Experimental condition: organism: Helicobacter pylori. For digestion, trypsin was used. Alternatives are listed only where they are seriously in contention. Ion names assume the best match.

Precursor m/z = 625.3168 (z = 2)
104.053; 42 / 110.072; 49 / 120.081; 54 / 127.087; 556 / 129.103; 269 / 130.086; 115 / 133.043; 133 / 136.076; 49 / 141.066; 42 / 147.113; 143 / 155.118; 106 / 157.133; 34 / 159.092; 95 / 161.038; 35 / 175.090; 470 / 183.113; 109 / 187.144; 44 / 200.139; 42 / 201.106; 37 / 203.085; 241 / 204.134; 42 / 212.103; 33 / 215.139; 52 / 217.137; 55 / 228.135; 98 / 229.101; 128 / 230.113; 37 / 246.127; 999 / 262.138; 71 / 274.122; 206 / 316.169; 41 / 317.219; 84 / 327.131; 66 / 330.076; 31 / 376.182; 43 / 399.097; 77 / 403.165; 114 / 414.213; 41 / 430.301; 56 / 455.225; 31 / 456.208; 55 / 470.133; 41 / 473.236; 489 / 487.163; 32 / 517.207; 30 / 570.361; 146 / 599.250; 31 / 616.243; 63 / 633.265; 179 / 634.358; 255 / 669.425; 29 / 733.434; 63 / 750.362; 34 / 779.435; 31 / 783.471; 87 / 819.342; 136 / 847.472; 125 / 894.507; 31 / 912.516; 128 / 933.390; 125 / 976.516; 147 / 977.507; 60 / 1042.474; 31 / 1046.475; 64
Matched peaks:
  104.053 imm M
  129.103 y1-18
  130.086 y1-17
  133.043 a1
  147.113 y1
  246.127 a2
  274.122 b2
  317.219 y3
  403.165 b3
  430.301 y4
  517.207 b4
  570.361 y6-64
  599.250 b5-17
  634.358 y6
  733.434 y7
  783.471 y8-64
  847.472 y8
  912.516 y9-64
  976.516 y9
Putative peptide: C(+57.02)LENVGM(+15.99)LGIK [secure]
Chemical formula: C52H92N14O17S2 | Calculated mass: 1248.6206 Da | Precursor error: -1.3 ppm | Matched intensity: 43% | Measured neutral mass: 1248.619 Da
Likely co-fragmented peptide: AMLNWC(+57.02)PNDK (2+), giving b2 203.085, y2 262.138, b3 316.169, y3 376.182, y4 473.236, y5 633.265, y6 819.342, y7 933.390, y8 1046.475